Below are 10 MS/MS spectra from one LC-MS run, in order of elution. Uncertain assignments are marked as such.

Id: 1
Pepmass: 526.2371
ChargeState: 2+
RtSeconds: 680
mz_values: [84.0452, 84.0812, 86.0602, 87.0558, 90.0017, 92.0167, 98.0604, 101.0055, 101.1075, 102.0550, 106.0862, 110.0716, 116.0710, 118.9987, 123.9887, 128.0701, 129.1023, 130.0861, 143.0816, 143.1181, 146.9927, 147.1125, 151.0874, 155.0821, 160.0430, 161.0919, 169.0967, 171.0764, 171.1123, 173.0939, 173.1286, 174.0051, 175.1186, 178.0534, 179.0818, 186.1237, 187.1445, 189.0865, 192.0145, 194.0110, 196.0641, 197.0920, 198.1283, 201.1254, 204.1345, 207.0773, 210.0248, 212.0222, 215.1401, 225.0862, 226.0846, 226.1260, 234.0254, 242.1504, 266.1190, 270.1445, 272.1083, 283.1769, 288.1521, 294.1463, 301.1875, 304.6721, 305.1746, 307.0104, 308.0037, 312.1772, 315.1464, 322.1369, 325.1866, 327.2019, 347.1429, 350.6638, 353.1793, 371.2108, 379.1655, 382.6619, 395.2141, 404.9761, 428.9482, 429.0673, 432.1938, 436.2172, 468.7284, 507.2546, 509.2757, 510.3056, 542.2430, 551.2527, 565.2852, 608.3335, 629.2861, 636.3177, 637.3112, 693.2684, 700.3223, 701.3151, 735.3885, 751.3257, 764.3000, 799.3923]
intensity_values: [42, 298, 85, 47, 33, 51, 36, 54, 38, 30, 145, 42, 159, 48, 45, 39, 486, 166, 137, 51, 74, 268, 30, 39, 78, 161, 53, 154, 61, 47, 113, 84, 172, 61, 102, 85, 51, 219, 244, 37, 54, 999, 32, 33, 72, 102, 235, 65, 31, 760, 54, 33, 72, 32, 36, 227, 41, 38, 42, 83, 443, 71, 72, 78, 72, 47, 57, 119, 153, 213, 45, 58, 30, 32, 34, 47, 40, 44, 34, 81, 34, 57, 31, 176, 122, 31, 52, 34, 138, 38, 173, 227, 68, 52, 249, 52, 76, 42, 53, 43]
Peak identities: {"y1 +R": 175.1186, "y2 +H": 312.1772, "y5(2+) +SM(+31.99)M": 347.1429, "y6(2+) +A": 382.6619, "y7(2+) +V": 432.1938, "b2 +ST": 189.0865, "b3 +V": 288.1521, "b2-H2O": 171.0764, "b3-H2O": 270.1445, "a2": 161.0919, "imm(H)": 110.0716}
Top hit: STVASM(+31.99)MHR
Estimated probability: 25%
Runners-up: STVASMM(+31.99)HR (confidence 15%)
The site of the modification is ambiguous.

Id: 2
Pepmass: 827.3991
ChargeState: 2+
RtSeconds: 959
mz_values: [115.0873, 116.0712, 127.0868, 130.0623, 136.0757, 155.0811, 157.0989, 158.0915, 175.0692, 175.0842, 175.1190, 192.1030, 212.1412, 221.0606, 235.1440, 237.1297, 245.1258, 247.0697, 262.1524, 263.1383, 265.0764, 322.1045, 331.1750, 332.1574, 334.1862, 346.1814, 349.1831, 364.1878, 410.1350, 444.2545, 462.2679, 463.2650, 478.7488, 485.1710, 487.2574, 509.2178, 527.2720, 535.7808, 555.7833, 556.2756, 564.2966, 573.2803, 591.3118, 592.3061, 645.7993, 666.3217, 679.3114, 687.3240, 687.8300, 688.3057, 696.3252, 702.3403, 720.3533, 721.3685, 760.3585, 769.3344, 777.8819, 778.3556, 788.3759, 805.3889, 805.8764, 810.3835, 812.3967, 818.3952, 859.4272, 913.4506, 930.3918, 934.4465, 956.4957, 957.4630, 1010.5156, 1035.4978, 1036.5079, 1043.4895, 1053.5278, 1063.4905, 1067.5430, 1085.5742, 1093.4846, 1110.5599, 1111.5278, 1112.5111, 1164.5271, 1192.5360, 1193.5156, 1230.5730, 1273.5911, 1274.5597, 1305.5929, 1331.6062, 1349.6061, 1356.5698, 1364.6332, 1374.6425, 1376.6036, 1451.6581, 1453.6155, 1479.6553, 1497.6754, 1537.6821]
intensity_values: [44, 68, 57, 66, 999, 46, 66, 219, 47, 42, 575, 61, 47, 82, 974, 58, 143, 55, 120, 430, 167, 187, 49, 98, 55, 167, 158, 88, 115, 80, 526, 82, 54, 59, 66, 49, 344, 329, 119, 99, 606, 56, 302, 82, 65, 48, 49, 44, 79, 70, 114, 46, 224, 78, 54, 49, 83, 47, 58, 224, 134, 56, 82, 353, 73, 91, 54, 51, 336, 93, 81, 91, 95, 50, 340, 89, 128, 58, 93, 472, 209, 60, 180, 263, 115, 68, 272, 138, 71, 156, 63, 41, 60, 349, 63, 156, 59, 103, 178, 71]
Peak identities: -
Top hit: no peptide assigned

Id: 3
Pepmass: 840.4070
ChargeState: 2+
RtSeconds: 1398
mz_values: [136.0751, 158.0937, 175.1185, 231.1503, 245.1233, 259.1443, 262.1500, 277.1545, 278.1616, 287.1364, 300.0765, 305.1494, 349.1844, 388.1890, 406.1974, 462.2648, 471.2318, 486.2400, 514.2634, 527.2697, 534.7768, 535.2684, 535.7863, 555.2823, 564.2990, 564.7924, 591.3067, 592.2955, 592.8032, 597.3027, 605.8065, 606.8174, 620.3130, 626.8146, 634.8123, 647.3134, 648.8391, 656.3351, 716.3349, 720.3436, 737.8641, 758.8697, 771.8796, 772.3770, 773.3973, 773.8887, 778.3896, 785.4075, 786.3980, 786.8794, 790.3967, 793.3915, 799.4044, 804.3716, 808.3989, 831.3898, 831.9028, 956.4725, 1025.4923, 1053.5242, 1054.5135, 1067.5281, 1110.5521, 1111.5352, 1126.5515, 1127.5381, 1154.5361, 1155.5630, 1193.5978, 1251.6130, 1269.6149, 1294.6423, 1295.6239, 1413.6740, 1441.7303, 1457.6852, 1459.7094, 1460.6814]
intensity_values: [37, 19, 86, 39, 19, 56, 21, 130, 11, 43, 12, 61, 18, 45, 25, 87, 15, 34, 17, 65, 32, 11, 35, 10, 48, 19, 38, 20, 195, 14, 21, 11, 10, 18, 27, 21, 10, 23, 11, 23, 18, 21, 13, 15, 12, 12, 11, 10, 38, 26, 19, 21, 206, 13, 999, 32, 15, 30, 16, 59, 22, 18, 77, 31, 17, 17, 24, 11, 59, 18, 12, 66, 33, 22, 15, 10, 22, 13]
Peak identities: {"y1 +R": 175.1185, "y2 +S": 262.1500, "y3 +S": 349.1844, "y4 +L": 462.2648, "y5 +E": 591.3067, "y6 +E": 720.3436, "y9(2+) +PPR": 535.7863, "y10(2+) +G": 564.2990, "b2 +(+42.01)-VY": 305.1494, "b3 +T": 406.1974, "b7": 804.3716, "y1-NH3": 158.0937, "y2-NH3": 245.1233, "y8-NH3": 956.4725, "y9-NH3": 1053.5242, "y9-NH3(2+)": 527.2697, "y10-NH3": 1110.5521, "y10-H2O(2+)": 555.2823, "b2-H2O": 287.1364, "b3-H2O": 388.1890, "a2": 277.1545, "precursor-H2O(2+)": 831.3898, "precursor-NH3(2+)": 831.9028, "imm(Y)": 136.0751}
Top hit: (+42.01)-VYTM(+15.99)GPPREELSSR
Estimated probability: 90%

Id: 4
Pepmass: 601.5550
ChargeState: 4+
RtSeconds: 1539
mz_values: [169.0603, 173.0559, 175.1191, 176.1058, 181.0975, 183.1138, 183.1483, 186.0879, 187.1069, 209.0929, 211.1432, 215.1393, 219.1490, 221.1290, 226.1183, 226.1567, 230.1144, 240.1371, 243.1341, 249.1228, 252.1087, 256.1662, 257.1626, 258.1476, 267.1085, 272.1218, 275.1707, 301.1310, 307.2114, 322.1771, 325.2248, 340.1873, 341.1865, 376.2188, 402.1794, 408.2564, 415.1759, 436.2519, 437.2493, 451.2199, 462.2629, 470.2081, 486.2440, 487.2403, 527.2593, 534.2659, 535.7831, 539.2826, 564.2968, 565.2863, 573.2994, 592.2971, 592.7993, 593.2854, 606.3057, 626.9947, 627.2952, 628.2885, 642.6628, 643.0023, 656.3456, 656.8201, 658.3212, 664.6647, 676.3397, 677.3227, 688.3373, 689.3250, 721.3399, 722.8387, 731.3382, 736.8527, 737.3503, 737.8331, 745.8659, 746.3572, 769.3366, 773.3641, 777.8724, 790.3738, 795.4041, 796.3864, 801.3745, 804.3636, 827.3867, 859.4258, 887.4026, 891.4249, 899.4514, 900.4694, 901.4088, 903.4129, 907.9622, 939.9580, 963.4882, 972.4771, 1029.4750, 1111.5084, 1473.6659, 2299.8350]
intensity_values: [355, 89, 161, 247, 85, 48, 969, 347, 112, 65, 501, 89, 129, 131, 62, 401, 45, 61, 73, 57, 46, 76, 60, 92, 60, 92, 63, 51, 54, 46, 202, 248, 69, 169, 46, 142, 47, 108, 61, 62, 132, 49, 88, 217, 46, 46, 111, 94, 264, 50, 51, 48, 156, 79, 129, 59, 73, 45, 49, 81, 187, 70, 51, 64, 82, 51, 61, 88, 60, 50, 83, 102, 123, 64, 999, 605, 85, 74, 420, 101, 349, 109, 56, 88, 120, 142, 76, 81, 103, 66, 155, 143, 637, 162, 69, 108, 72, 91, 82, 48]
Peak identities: {"y1 +R": 175.1191, "y4 +LSS": 462.2629, "y9(2+)": 535.7831, "y10(2+) +G": 564.2968, "y13(2+) +YTM(+31.99)": 777.8724, "y14(2+) +V": 827.3867, "y16(2+) +PK": 939.9580, "y16(3+)": 626.9947, "b2 +GQ": 186.0879, "y5-H2O": 573.2994, "y7-NH3": 859.4258, "y9-NH3(2+)": 527.2593, "y13-NH3(2+)": 769.3366, "b2-NH3": 169.0603, "b12-H2O(2+)": 658.3212}
Top hit: GQPLEPKVYTM(+31.99)GPPREELSSR
Estimated probability: 40%

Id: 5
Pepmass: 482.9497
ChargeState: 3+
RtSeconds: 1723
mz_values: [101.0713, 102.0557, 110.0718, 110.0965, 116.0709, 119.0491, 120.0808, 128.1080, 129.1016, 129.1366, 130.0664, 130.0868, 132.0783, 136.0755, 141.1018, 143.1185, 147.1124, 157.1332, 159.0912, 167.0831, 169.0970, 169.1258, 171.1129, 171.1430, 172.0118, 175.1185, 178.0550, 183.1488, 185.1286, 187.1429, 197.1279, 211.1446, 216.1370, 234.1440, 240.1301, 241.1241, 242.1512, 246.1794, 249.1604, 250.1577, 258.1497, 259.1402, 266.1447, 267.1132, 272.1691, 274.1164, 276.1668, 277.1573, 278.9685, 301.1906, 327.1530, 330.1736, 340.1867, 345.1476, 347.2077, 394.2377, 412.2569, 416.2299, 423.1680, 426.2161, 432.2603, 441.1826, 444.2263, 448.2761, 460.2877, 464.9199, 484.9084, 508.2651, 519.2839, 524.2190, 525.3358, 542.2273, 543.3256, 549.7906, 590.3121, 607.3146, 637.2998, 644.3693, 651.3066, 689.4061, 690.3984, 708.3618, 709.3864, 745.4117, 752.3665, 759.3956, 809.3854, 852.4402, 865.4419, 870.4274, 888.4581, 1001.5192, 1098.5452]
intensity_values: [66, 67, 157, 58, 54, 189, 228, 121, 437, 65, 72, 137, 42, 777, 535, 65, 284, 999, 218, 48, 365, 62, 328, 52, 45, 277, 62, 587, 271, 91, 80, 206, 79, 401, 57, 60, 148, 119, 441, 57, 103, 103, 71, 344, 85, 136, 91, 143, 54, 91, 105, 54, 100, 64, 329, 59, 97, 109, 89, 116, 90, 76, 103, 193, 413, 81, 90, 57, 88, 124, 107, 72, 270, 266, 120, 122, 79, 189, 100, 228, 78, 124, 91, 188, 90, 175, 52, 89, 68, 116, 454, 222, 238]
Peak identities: {"y1 +R": 175.1185, "y2 +T": 276.1668, "y3 +A": 347.2077, "y4 +L": 460.2877, "y5 +M(+15.99)": 607.3146, "y6 +T": 708.3618, "b3(2+) +(+42.01)-LKG": 171.1129, "b4 +A": 412.2569, "b5 +I": 525.3358, "y2-NH3": 259.1402, "y3-NH3": 330.1736, "y5-CH4SO": 543.3256, "y6-CH4SO": 644.3693, "b4-H2O": 394.2377, "a1": 128.1080}
Top hit: (+42.01)-LKGAILTTM(+15.99)LATR
Estimated probability: 35%

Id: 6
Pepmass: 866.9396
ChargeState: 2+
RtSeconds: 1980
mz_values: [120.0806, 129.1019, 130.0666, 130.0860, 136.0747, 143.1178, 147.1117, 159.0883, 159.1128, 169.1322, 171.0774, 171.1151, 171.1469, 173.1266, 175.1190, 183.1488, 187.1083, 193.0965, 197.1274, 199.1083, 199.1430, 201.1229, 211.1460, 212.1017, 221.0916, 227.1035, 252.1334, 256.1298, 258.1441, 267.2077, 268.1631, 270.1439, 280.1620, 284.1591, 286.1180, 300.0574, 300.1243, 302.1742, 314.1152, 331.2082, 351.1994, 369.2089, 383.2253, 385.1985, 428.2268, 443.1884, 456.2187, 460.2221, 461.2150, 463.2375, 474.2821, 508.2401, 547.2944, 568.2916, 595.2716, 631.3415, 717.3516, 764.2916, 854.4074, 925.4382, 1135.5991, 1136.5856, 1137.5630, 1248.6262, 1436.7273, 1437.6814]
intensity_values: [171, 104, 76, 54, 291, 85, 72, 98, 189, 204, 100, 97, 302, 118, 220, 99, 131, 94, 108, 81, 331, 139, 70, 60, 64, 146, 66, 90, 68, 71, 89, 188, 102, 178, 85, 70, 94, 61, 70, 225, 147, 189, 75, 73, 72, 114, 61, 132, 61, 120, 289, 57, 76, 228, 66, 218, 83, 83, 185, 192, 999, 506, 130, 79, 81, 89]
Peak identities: {"y1 +K": 147.1117, "y9": 1136.5856, "b2 +KE": 258.1441, "b4 +SY": 508.2401, "b5 +S": 595.2716, "b12": 1437.6814, "y1-H2O": 129.1019, "y1-NH3": 130.0860, "imm(Y)": 136.0747}
Top hit: KESYSALMRELEM(+15.99)K as its M+2 isotope
Estimated probability: 20%
Runners-up: KESYSALM(+15.99)RELEMK as its M+2 isotope (confidence 5%)
The site of the modification is ambiguous.

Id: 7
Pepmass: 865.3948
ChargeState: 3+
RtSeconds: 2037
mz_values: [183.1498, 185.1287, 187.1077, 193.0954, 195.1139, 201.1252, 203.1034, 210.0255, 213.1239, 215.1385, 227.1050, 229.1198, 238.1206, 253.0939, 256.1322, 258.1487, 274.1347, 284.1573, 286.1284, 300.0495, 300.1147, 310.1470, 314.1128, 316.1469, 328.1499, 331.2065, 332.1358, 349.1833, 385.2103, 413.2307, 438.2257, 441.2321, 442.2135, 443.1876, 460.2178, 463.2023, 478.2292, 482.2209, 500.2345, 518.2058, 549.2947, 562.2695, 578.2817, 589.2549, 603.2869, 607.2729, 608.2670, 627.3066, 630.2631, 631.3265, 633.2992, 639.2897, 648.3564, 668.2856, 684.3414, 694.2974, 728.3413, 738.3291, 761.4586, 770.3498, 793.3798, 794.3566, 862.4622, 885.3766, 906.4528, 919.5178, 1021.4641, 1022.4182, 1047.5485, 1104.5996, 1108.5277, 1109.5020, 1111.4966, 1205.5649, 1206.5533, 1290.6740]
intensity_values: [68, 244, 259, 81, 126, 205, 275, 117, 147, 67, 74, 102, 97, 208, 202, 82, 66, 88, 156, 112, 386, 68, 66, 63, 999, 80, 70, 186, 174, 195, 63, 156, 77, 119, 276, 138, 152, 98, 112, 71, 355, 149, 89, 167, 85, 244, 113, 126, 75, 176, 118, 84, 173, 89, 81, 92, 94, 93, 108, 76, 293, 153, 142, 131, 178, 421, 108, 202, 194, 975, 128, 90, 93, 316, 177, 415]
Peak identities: {"y3 +W(+15.99)EK": 478.2292, "y4 +E": 607.2729, "y6 +SV": 793.3798, "y7 +I": 906.4528, "y9 +SD": 1108.5277, "y10 +P": 1205.5649, "y10(2+)": 603.2869, "b2 +SV": 187.1077, "b3 +S": 274.1347, "y2-H2O": 258.1487, "y3-H2O": 460.2178, "y4-H2O": 589.2549, "b3-H2O": 256.1322}
Top hit: SVSLTC(+57.02)M(+15.99)INGFYPSDISVEW(+15.99)EK
Estimated probability: 40%

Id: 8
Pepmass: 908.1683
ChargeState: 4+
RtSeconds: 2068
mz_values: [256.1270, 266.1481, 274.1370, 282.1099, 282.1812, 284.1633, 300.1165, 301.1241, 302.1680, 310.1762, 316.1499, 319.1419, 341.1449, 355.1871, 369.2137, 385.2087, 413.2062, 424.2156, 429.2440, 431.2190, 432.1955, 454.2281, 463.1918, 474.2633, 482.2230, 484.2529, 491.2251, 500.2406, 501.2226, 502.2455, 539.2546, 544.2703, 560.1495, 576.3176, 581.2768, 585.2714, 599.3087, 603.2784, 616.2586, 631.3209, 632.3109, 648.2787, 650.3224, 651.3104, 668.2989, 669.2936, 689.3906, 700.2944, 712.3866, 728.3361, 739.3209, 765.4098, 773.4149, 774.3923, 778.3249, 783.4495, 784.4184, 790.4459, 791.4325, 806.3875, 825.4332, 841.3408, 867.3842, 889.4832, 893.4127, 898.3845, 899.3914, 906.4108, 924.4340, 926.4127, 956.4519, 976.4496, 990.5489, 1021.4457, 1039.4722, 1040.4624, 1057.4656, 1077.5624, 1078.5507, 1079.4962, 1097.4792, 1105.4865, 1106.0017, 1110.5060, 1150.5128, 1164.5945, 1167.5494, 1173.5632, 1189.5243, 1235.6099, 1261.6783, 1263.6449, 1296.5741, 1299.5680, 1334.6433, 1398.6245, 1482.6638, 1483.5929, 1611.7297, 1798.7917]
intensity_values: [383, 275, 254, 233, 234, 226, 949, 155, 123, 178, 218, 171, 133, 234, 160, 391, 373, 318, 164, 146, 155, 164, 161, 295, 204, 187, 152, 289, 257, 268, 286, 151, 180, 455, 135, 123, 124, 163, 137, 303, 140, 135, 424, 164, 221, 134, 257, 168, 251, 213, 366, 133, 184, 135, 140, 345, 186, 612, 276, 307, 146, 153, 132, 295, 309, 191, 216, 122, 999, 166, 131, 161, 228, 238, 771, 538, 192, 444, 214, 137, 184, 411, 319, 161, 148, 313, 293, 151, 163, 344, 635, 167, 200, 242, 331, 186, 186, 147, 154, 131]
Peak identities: {"y2 +YK": 310.1762, "y3 +N": 424.2156, "y4 +D": 539.2546, "y5 +E": 668.2989, "y6 +A": 739.3209, "y8 +GK": 924.4340, "y14(3+)": 581.2768, "b3 +SVS": 274.1370, "b10": 1079.4962, "b22(2+)": 1296.5741, "y9-NH3": 1021.4457, "y15-NH3(2+)": 906.4108, "y25-H2O(2+)": 1482.6638, "b3-H2O": 256.1270, "b4-H2O": 369.2137}
Top hit: SVSLTC(+57.02)M(+15.99)INGFYPSDISVEW(+31.99)EKNGKAEDNYK
Estimated probability: 30%

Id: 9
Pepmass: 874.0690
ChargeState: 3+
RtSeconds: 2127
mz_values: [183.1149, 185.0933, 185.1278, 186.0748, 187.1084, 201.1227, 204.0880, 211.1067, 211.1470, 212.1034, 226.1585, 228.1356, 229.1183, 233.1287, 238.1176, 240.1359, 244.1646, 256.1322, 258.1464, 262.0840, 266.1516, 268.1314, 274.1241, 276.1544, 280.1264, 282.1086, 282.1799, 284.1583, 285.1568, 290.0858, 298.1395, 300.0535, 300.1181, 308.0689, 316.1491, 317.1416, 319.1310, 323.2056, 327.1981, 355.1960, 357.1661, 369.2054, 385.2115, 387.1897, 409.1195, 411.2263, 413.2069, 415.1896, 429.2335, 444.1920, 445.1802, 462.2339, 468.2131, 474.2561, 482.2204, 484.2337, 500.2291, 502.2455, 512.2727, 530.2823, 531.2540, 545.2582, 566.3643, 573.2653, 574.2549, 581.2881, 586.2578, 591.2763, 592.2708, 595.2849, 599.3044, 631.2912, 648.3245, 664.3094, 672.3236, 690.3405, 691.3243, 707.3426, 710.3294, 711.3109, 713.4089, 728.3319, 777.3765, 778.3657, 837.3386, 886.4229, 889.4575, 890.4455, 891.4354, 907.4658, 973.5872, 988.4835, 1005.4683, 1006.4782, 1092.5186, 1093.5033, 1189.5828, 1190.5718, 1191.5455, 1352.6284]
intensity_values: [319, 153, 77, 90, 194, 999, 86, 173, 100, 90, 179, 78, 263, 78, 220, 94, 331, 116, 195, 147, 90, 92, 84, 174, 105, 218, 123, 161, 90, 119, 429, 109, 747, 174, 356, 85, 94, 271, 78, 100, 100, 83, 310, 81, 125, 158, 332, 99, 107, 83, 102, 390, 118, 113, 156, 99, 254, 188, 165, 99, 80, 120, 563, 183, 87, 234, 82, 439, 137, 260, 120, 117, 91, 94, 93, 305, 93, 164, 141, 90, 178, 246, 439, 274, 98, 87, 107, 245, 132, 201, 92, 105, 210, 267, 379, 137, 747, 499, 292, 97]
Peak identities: {"y2 +EK": 276.1544, "y3 +W": 462.2339, "y4 +E": 591.2763, "y5 +V": 690.3405, "y6 +S": 777.3765, "y9 +SDI": 1092.5186, "y10 +P": 1189.5828, "y10(2+)": 595.2849, "y11 +Y": 1352.6284, "b2 +(+42.01)-SV": 229.1183, "b3 +S": 316.1491, "b4 +L": 429.2335, "b5 +T": 530.2823, "b7 +C(+57.02)M(+15.99)": 837.3386, "y2-H2O": 258.1464, "y4-H2O": 573.2653, "y4-NH3": 574.2549, "b2-H2O": 211.1067, "b3-H2O": 298.1395, "b4-H2O": 411.2263, "b5-H2O": 512.2727, "a2": 201.1227, "internal PSD-H2O": 282.1086, "internal ING": 285.1568, "internal PSD": 300.1181, "internal TC(+57.02)M(+15.99)": 409.1195, "internal PSDISV": 599.3044}
Top hit: (+42.01)-SVSLTC(+57.02)M(+15.99)INGFYPSDISVEWEK
Estimated probability: 90%

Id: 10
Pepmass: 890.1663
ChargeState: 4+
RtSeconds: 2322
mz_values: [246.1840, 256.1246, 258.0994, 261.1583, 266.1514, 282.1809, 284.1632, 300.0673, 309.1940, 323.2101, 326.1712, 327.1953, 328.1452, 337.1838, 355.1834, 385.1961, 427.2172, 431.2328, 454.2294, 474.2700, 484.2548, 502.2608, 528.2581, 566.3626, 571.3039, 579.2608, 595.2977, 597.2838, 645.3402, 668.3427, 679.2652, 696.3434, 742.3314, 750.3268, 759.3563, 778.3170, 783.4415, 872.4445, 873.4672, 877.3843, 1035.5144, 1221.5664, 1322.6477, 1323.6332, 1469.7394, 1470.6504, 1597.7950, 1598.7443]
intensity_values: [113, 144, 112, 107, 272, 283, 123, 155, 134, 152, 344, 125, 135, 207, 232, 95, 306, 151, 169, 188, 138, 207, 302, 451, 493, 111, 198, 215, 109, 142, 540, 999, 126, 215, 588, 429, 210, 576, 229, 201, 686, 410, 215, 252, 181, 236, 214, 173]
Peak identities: {"y4(2+)": 266.1514, "y5 +N": 645.3402, "y7 +IN": 872.4445, "y8 +Y": 1035.5144, "y10 +TW": 1322.6477, "y11 +F": 1469.7394, "y12 +Q": 1597.7950, "b3 +TPE": 328.1452, "b4 +V": 427.2172, "b5 +T": 528.2581, "b6 +C(+47.98)": 679.2652, "b7 +V": 778.3170, "b8 +V": 877.3843, "a7": 750.3268, "internal PEV": 326.1712, "internal PEVQ": 454.2294}
Top hit: TPEVTC(+47.98)VVVDVSQDDPEVQFTWYINNEQVR
Estimated probability: 40%

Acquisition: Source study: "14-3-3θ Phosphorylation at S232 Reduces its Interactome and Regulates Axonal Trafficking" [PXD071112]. Sample source (organism): Mus musculus. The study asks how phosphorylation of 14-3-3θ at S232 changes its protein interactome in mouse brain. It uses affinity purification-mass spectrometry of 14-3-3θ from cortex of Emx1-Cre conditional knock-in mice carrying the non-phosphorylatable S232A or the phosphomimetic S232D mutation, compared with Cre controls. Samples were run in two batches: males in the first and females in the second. Sample details: material: cerebral cortex; genotype: Cre control; sex: male; time: 3 months of age; extract: anti-14-3-3θ immunoprecipitation. Protease used: trypsin. The peptide ions were fragmented by HCD; the mass spectrometer was LTQ Orbitrap Velos.